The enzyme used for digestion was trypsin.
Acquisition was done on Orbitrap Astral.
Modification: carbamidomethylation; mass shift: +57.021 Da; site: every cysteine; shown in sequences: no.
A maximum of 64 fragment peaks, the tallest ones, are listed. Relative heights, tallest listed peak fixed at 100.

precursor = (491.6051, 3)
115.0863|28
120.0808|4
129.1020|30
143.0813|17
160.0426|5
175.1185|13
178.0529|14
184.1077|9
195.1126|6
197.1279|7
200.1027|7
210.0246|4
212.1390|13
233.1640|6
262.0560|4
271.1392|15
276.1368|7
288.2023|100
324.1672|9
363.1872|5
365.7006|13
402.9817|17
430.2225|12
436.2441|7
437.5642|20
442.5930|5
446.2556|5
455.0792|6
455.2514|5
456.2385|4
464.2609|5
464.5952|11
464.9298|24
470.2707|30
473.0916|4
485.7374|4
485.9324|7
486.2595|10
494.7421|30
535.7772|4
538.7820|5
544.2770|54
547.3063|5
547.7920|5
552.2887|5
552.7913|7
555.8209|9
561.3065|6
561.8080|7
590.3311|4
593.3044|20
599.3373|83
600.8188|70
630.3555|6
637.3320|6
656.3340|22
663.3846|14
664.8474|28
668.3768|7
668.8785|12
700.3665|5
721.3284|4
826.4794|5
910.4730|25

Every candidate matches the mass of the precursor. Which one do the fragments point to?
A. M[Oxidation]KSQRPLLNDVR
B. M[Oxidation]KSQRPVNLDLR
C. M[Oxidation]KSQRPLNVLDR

(B)
Matching b and y ions: 8 for A, 10 for B and 8 for C.

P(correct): 0.99
Marked peaks: 288.2023: y2, 599.3373: y10++, 470.2707: p-CH4SO+++, 593.3044: b10++, 663.3846: y11++, 175.1185: y1, 212.1390: b2-CH4SO, 555.8209: y9++, 324.1672: b5++, 276.1368: b2, 485.9324: p-NH3+++, 630.3555: y5, 442.5930: y11+++, 547.3063: y9-NH3++, 826.4794: y7, 590.3311: y10-H2O++